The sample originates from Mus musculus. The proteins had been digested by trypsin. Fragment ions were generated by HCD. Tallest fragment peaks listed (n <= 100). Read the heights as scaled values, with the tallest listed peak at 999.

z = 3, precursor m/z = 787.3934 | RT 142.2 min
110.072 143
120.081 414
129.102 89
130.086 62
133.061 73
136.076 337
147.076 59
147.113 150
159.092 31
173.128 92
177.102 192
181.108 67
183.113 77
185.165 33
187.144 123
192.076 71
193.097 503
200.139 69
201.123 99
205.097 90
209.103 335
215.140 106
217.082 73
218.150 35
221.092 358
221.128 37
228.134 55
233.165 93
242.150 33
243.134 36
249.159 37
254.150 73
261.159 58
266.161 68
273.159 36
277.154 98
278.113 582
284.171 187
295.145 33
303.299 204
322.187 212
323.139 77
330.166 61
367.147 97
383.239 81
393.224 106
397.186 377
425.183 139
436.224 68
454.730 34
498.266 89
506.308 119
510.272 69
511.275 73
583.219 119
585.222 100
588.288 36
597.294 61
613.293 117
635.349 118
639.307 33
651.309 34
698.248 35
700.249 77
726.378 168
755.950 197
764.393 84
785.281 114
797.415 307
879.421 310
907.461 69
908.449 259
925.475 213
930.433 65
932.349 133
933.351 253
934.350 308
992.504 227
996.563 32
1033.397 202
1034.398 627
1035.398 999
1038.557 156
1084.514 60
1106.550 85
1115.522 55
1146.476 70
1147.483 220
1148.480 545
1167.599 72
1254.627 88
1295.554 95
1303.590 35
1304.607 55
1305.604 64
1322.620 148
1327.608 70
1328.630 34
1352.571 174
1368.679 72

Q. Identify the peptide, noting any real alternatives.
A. AHLALEEDLNSEIQALDDVHK
Probability correct: 0.99

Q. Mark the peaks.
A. y1 (147.113), y2 (284.171), y3 (383.239), y4 (498.266), y5 (613.293), y6 (726.378), y7 (797.415), y8 (925.475), y9 (1038.557), y10 (1167.599), y11 (1254.627), y12 (1368.679), b2 (209.103), b3 (322.187), b4 (393.224), b5 (506.308), b6 (635.349), b7 (764.393), b8 (879.421), b9 (992.504), b10 (1106.550), b11++ (597.294), b12 (1322.620), y1-H2O (129.102), y1-NH3 (130.086), y2-H2O (266.161), y8-H2O (907.461), y8-NH3 (908.449), y8-NH3++ (454.730), b11-H2O++ (588.288), b12-H2O (1304.607), b12-NH3 (1305.604), a2 (181.108), int(SEI) (330.166), imm H (110.072)
Likely interfering peptide: GYGFITFSDSEC[+45.9877]AK (2+), giving y2 (218.150), b2 (221.092), b3 (278.113), y3 (367.147), b4 (425.183), y5 (583.219), y6 (698.248), y7 (785.281), y8 (932.349), y9 (1033.397), y10 (1146.476)